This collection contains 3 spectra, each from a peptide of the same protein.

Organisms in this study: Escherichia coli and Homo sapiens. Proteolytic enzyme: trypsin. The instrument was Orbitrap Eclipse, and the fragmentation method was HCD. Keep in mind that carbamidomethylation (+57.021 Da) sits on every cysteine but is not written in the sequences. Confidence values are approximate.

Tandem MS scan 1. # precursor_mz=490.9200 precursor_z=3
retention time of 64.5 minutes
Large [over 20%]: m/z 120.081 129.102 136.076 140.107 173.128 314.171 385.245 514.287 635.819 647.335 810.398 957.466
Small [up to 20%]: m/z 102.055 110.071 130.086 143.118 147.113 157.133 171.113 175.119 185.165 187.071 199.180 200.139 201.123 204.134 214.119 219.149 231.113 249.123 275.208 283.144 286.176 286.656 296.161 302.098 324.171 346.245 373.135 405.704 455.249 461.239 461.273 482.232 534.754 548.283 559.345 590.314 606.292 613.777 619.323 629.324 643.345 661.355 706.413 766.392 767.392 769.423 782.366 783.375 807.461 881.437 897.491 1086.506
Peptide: SLK(prop)EFYGEDAKK
Match probability: 90%
Labelled peaks: y1 (147.113) | y2 (275.208) | y3 (346.245) | y4 (461.273) | y5 (590.314) | y6 (647.335) | y6^2 (324.171) | y7 (810.398) | y7^2 (405.704) | y8 (957.466) | y9 (1086.506) | y10^2 (635.819) | b2 (201.123) | b3 (385.245) | b4 (514.287) | b5 (661.355) | b7 (881.437) | y1-H2O (129.102) | y1-NH3 (130.086) | y5-H2O^2 (286.656) | y6-H2O (629.324) | y9-H2O^2 (534.754) | b5-H2O (643.345) | a2 (173.128) | int. GE (187.071) | int. AK (200.139) | int. K(prop)E-CO (286.176) | int. K(prop)E-H2O (296.161) | int. GED (302.098) | int. K(prop)E (314.171) | int. GEDA (373.135) | int. K(prop)EF (461.239) | Imm-E (102.055) | Imm-F (120.081) | Imm-Y (136.076)

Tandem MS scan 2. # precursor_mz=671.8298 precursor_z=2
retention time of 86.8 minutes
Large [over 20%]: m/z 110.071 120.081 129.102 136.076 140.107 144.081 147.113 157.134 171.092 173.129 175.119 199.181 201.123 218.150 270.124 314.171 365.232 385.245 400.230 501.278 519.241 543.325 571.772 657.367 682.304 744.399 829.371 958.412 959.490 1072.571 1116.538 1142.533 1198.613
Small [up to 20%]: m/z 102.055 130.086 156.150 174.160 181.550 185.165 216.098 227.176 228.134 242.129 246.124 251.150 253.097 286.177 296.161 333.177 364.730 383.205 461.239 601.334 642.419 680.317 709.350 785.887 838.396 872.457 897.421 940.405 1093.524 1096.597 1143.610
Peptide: SLK(prop)EFYGEDAK
Match probability: 90%
Labelled peaks: y1 (147.113) | y2 (218.150) | y3 (333.177) | y5 (519.241) | y6 (682.304) | y7 (829.371) | y8 (958.412) | y9 (1142.533) | y9^2 (571.772) | b2 (201.123) | b3 (385.245) | y1-H2O (129.102) | y1-NH3 (130.086) | y8-H2O (940.405) | a2 (173.129) | int. K(prop)EF (461.239) | Imm-E (102.055) | Imm-F (120.081) | Imm-Y (136.076)

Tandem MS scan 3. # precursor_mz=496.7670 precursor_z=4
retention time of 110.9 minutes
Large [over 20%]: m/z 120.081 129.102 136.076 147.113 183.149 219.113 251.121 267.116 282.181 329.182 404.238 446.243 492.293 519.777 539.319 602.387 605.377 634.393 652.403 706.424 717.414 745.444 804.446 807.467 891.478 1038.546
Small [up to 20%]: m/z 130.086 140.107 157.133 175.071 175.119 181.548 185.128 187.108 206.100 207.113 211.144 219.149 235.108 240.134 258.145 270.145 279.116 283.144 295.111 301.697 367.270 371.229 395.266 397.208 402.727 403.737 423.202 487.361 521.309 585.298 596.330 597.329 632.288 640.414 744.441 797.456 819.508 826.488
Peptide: EKPLALYMFSSN(deam)DKVIK
Match probability: 99%
Labelled peaks: y1 (147.113) | y4 (487.361) | y5 (602.387) | y5^2 (301.697) | y6 (717.414) | y7 (804.446) | y7^2 (402.727) | y8 (891.478) | y8^2 (446.243) | y9 (1038.546) | y9^2 (519.777) | y10^2 (585.298) | b2 (258.145) | b5 (539.319) | b6 (652.403) | y1-H2O (129.102) | y1-NH3 (130.086) | b2-H2O (240.134) | b5-H2O (521.309) | b6-H2O (634.393) | b7-H2O (797.456) | int. LA-CO (157.133) | int. SS (175.071) | int. PL-CO (183.149) | int. LA (185.128) | int. FS-CO (207.113) | int. PL (211.144) | int. FS (235.108) | int. MF-CO (251.121) | int. YM-CO (267.116) | int. MF (279.116) | int. PLA (282.181) | int. YM (295.111) | int. PLAL (395.266) | Imm-F (120.081) | Imm-Y (136.076)

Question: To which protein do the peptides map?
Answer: Aldehyde dehydrogenase, dimeric NADP-preferring (ALDH3A1, P30838, Homo sapiens).

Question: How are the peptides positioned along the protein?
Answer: SLKEFYGEDAK (267-277), SLKEFYGEDAKK (267-278), EKPLALYMFSSNDKVIK (359-375).

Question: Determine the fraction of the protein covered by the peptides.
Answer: 29 of 453 residues, which is 6%.